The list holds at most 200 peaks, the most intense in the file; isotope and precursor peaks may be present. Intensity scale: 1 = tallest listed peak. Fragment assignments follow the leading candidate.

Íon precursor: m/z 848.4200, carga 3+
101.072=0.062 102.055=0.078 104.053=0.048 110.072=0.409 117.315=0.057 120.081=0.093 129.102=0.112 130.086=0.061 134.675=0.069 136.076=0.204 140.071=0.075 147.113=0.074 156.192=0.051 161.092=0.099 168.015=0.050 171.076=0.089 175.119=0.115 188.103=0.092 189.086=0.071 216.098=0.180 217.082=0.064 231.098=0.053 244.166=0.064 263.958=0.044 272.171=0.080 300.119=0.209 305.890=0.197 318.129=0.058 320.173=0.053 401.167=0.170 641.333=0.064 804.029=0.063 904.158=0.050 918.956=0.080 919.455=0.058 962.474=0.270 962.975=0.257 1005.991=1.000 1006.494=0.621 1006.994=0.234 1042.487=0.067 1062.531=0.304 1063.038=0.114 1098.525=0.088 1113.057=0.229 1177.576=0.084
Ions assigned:
147.113	y1 +K
918.956	y16^2
962.474	y17^2 +S
1005.991	y18^2 +S
1062.531	y19^2 +L
1113.057	y20^2 +T
129.102	y1-H2O
130.086	y1-NH3
101.072	imm. Q
110.072	imm. H
136.076	imm. Y
919.455	y16^2 M+1
962.975	y17^2 M+1
1006.494	y18^2 M+1
1006.994	y18^2 M+2
1063.038	y19^2 M+1
Peptide: LTCTLSSGHSSYIIAWHQQQPGK picked at isotope +1
Match probability: 0.90
Protein: Immunoglobulin lambda variable 4-60 (IGLV4-60, A0A075B6I1)
Position in protein: 41-63
Observed mass: 2542.238 Da (M+1 peak)

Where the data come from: The sample derives from Homo sapiens. Protease used: trypsin. Instrument | Q Exactive HF.